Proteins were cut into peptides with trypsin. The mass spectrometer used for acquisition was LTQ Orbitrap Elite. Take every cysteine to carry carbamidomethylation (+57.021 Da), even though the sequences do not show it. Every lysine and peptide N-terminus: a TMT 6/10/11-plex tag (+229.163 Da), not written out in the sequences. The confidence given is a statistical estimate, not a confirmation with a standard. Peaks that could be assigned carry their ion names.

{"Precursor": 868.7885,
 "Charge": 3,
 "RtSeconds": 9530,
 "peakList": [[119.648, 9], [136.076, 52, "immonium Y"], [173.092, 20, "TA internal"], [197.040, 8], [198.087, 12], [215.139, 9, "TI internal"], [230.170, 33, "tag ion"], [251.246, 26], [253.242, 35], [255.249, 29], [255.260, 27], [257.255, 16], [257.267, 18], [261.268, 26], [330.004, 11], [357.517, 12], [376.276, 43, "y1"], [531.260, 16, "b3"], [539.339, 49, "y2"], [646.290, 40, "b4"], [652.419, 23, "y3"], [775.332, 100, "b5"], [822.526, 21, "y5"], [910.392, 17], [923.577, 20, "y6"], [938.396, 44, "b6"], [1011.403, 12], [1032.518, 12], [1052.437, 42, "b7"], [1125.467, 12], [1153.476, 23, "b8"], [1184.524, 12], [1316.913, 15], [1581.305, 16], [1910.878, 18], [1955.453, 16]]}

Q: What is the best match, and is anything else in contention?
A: GEDDEYNTITAATATGLLYK
Conf.: very high
Close rivals: none